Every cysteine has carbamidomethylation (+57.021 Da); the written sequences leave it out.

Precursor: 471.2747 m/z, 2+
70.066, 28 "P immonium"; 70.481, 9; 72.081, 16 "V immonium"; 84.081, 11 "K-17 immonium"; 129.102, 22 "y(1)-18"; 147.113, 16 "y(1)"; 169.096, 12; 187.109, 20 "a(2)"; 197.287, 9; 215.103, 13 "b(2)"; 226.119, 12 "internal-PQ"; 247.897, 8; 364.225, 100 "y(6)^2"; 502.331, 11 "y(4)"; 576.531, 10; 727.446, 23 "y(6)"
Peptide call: VDPQLNKK
Match confidence: high
Calculated monoisotopic mass: 940.5342 Da | Mass error: +0.7 ppm | Bond coverage: 3 of 7 | From protein: 60S ribosomal protein L31 (ASPBRDRAFT_40945, A0A1L9UNZ5) | Protein positions: 32-39 | Residues the ladder does not order: V1-D2, P3-Q4, L5-K7

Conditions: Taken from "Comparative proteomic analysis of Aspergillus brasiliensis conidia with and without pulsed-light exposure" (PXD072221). In terms of species, the sample is from Aspergillus brasiliensis CBS 101740. Recorded for this sample: strain: CBS 101740; material: conidia; treatment: pulsed light; dose: 1.24 J/cm2. Digest: trypsin. The peptides were measured on Q Exactive HF.